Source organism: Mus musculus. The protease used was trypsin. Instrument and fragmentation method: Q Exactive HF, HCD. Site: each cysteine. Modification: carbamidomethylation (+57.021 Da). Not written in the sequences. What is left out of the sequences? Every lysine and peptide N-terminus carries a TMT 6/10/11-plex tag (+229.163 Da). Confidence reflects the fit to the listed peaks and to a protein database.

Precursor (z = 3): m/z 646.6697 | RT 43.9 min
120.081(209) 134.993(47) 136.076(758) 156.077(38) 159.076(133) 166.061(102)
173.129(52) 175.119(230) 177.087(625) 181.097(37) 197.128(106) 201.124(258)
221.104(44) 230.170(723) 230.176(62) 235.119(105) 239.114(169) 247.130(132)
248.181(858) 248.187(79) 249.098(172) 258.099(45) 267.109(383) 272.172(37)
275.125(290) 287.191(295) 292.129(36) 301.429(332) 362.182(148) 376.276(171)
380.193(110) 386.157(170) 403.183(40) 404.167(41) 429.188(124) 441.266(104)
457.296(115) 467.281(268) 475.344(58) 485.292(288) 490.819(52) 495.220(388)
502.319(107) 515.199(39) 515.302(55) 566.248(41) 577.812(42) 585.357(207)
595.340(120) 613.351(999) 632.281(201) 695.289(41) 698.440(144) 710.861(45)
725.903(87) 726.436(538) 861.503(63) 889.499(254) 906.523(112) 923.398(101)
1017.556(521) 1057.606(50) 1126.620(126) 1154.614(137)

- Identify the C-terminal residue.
  Alanine (A)

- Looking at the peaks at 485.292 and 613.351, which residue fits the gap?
  The step is 128.059; glutamine (Q) has residue mass 128.059 and matches it.

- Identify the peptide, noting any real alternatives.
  {"GPTQIYQHHELDLSA": 0.99}

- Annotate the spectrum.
  * 136.076 = imm. Y
* 159.076 = y2-H2O
* 173.129 = int. LS-CO
* 177.087 = y2
* 201.124 = int. LS
* 230.170 = tag ion
* 239.114 = int. HE-CO
* 247.130 = int. HH-CO
* 249.098 = int. HE-H2O
* 267.109 = int. HE
* 275.125 = int. HH
* 287.191 = b1
* 292.129 = int. YQ
* 362.182 = int. HEL-H2O
* 380.193 = int. HEL
* 386.157 = int. HHE-H2O
* 403.183 = int. QHH
* 404.167 = int. HHE
* 429.188 = int. YQH
* 457.296 = a3
* 467.281 = b3-H2O
* 485.292 = b3
* 495.220 = int. HELD
* 566.248 = int. YQHH
* 577.812 = b8 2+
* 585.357 = a4
* 595.340 = b4-H2O
* 613.351 = b4
* 698.440 = a5
* 710.861 = b10 2+
* 726.436 = b5
* 861.503 = a6
* 889.499 = b6
* 1017.556 = b7
* 1126.620 = a8
* 1154.614 = b8

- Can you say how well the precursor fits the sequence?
  The calculated m/z comes out at 646.6688, for an error of +1.4 ppm.

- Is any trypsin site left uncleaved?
  There are none.

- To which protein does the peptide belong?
  Leucine-rich repeat LGI family member 4 (Lgi4, Q8K1S1), residues 523 to 537.

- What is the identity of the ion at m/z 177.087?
  m/z 177.087: y2, the last 2 residues (SA), charge 1+.